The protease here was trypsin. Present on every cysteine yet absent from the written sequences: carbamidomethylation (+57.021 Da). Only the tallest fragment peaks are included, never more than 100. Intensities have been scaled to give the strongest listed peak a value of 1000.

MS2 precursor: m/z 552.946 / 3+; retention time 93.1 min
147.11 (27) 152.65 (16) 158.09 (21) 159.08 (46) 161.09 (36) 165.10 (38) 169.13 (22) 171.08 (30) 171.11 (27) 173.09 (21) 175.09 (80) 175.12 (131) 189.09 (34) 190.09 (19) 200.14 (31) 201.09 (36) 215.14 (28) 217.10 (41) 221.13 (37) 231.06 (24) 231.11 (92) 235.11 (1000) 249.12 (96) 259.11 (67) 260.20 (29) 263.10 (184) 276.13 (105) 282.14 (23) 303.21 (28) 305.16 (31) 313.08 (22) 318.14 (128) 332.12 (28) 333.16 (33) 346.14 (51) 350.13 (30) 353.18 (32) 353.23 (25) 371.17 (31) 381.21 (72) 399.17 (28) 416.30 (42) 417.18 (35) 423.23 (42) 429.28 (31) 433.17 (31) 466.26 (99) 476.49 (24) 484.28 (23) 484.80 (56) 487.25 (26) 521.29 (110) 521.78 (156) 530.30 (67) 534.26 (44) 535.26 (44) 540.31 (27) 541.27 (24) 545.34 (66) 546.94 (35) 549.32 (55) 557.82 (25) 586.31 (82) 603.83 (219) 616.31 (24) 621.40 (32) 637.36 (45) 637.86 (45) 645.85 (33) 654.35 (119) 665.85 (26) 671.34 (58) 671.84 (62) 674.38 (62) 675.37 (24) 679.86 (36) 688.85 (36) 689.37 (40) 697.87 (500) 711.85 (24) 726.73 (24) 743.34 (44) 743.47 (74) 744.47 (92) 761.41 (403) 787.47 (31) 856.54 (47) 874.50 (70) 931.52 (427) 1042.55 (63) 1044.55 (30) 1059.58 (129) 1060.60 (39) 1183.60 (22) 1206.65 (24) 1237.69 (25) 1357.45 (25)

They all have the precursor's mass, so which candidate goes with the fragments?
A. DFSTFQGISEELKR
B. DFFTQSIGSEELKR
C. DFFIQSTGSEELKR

Candidate A.

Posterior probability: 99%
Peaks accounted for: 175.12 [y1] | 303.21 [y2] | 416.30 [y3] | 545.34 [y4] | 674.38 [y5] | 761.41 [y6] | 381.21 [y6++] | 874.50 [y7] | 931.52 [y8] | 466.26 [y8++] | 1059.58 [y9] | 530.30 [y9++] | 1206.65 [y10] | 603.83 [y10++] | 654.35 [y11++] | 697.87 [y12++] | 263.10 [b2] | 350.13 [b3] | 158.09 [y1-NH3] | 200.14 [y3-NH3++] | 1042.55 [y9-NH3] | 521.29 [y9-H2O++] | 521.78 [y9-NH3++] | 688.85 [y12-H2O++] | 332.12 [b3-H2O] | 433.17 [b4-H2O] | 235.11 [a2] | 546.94 [precursor-H2O+++] | 161.09 [internal-ST-CO] | 171.08 [internal-ST-H2O] | 171.11 [internal-GI] | 189.09 [internal-ST] | 221.13 [internal-TF-CO] | 231.11 [internal-TF-H2O] | 249.12 [internal-TF] | 276.13 [internal-FQ]